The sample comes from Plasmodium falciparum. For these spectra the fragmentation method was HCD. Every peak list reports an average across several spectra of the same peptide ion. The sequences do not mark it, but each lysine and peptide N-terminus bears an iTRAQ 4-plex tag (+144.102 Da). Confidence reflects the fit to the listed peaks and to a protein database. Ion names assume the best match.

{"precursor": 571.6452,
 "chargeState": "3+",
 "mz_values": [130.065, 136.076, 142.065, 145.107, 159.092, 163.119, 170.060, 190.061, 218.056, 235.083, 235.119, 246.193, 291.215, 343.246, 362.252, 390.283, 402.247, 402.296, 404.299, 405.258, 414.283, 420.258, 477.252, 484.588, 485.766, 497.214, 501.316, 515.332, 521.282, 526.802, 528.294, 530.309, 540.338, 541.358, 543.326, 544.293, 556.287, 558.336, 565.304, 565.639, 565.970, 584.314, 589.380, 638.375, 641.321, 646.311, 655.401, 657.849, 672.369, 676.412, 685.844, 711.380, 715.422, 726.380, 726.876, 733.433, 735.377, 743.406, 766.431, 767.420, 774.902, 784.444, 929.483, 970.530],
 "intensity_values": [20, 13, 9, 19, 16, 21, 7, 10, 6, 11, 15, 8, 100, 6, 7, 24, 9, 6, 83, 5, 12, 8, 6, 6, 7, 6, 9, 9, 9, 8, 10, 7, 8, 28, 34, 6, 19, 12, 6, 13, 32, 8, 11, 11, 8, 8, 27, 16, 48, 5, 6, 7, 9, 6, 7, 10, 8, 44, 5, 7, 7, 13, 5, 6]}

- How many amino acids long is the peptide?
  12 residues long.

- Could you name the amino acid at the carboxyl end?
  K, that is, lysine.

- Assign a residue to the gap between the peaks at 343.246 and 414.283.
  The residue matching the gap of 71.037 is alanine (A), residue mass 71.037.

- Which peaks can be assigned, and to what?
  145.107 is intact tag; 159.092 is Imm-W; 291.215 is y1; 343.246 is b2; 404.299 is y2; 414.283 is b3; 477.252 is y6-NH3^2; 485.766 is y6^2; 515.332 is a4; 521.282 is y7^2; 541.358 is y3; 543.326 is b4; 565.639 is p-H2O^3; 565.970 is p-NH3^3; 638.375 is y4-NH3; 641.321 is y9-H2O^2; 646.311 is b10-H2O^2; 655.401 is y4; 672.369 is b5; 685.844 is y10^2; 726.380 is y11-H2O^2; 726.876 is y11-H2O^2 M+1; 735.377 is y11^2; 743.406 is b6; 766.431 is y5-H2O; 767.420 is y5-NH3; 784.444 is y5; 929.483 is b7; 970.530 is y6

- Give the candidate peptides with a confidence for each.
  VVAEEAWENHLK
Assignment confidence: confident, 99%

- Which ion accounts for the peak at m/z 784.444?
  m/z: 784.444 | Ion: y5 | Description: the last 5 residues (ENHLK), charge 1+